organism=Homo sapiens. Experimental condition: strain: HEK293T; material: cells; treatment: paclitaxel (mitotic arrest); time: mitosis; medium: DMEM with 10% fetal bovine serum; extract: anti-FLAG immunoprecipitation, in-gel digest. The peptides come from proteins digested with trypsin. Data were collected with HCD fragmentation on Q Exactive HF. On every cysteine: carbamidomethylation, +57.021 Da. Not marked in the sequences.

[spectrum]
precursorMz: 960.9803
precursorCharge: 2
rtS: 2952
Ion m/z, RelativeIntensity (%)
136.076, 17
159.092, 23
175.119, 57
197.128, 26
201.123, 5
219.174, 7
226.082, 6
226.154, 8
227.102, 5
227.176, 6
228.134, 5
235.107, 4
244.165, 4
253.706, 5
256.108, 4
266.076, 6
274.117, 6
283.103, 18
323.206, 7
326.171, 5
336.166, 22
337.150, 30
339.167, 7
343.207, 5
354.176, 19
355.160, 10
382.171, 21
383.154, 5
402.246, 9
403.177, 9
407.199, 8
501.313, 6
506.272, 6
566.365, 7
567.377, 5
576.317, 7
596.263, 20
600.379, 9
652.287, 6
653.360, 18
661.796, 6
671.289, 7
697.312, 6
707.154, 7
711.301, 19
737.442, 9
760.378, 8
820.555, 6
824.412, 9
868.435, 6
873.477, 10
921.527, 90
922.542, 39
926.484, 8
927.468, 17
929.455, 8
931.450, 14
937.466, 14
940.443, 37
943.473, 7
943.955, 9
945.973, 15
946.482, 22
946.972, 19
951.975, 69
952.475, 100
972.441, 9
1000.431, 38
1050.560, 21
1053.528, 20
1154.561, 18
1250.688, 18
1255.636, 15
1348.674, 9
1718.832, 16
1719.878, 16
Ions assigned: immonium W = 159.092, y1 = 175.119, int SL = 201.123, int EP = 227.102, int VQ = 228.134, int SF = 235.107, b2-H2O = 256.108, b2 = 274.117, y3 = 402.246, b3-H2O = 403.177, y4 = 501.313, y5 = 600.379, b11-H2O++ = 652.287, b5 = 671.289, y6 = 737.442, b13++ = 760.378, y14++ = 824.412, y8 = 921.527, precursor-H2O++ = 951.975, precursor-NH3++ = 952.475, a8 = 972.441, b8 = 1000.431, y9 = 1050.560, y11 = 1250.688
Plausible peptides:
#1 WSFVESLEPSHVVQVR, carrying a sodium ion in place of a proton (+21.982 Da) at an undetermined site (90%)
Organism: Homo sapiens